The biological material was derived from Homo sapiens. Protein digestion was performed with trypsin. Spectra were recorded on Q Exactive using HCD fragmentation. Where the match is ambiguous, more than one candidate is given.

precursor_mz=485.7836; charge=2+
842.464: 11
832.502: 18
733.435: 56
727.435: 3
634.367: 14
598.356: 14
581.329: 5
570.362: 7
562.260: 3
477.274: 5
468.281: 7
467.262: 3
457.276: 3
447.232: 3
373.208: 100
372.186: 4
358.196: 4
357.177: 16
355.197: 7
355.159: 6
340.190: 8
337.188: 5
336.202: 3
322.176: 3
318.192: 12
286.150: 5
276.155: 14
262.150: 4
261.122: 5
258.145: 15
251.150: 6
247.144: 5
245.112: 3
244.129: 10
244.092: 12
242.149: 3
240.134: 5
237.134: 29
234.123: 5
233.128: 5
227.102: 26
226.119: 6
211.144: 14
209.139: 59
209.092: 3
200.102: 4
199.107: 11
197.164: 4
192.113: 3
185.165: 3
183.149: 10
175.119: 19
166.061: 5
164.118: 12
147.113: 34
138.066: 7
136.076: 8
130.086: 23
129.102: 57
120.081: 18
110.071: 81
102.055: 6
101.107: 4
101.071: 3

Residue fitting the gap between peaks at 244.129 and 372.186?
The spacing comes out at 128.057. That corresponds to glutamine (Q), residue mass 128.059.

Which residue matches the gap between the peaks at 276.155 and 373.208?
The step is 97.053; proline (P) has residue mass 97.053 and matches it.

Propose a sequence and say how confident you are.
1. KDQLLPEK: high

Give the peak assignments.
{"147.113": "y(1)", "276.155": "y(2)", "373.208": "y(3)", "727.435": "y(6)", "842.464": "y(7)", "244.129": "b(2)", "372.186": "b(3)", "598.356": "b(5)", "129.102": "y(1)-H2O", "130.086": "y(1)-NH3", "258.145": "y(2)-H2O", "355.197": "y(3)-H2O", "468.281": "y(4)-H2O", "226.119": "b(2)-H2O", "227.102": "b(2)-NH3", "355.159": "b(3)-NH3", "467.262": "b(4)-H2O", "581.329": "b(5)-NH3", "101.107": "a(1)", "570.362": "a(5)", "357.177": "internal DQL", "101.071": "Q immonium", "102.055": "E immonium"}

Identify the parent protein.
Zinc finger protein 384 (ZNF384, Q8TF68), residues 33 to 40.